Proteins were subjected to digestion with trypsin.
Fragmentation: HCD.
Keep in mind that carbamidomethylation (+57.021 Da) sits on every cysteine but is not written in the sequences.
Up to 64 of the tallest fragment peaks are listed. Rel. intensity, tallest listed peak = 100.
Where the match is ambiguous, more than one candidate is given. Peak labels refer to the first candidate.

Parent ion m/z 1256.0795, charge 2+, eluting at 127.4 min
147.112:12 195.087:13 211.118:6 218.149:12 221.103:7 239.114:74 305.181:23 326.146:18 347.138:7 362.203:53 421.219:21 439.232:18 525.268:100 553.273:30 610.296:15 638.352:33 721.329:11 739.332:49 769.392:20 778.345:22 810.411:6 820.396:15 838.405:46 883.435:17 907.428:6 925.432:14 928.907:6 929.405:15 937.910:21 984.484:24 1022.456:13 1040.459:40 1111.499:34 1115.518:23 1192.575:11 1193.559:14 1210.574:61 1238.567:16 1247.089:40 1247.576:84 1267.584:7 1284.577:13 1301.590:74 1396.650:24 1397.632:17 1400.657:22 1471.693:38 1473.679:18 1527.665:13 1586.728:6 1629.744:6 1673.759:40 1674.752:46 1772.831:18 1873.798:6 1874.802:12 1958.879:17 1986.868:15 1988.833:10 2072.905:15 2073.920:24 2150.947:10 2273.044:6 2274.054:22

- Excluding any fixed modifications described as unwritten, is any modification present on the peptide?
  Modifications to report: none.

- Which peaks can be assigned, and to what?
  y1 = 147.112, y2 = 218.149, y3 = 305.181, y4 = 362.203, y5 = 525.268, y6 = 638.352, y7 = 769.392, y8 = 883.435, y9 = 984.484, y10 = 1115.518, y12 = 1301.590, y13 = 1400.657, y14 = 1471.693, y15 = 1586.728, y16 = 1673.759, y17 = 1772.831, y19 = 1958.879, y20 = 2072.905, y22 = 2273.044, b2 = 239.114, b3 = 326.146, b4 = 439.232, b5 = 553.273, b6 = 610.296, b7 = 739.332, b8 = 838.405, b9 = 925.432, b10 = 1040.459, b11 = 1111.499, b12 = 1210.574, b13 = 1267.584, b14 = 1396.650, b15 = 1527.665, b18 = 1873.798, b19 = 1986.868, y12-17 = 1284.577, b2-18 = 221.103, b4-18 = 421.219, b7-18 = 721.329, b8-18 = 820.396, b9-18 = 907.428, b10-18 = 1022.456, b12-18 = 1192.575, b12-17 = 1193.559, b18-17(2+) = 928.907, a2 = 211.118, a8 = 810.411, p-18(2+) = 1247.089, p-17(2+) = 1247.576, int(MTN) = 347.138, y16 13C = 1674.752, b18 13C = 1874.802, y20 13C = 2073.920

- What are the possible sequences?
  HTSINGEVSDAVGEMTNMIYGSAK
Certainty: almost certain, 99%

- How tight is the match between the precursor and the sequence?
  Calc. m/z 1256.0781, error +1.1 ppm.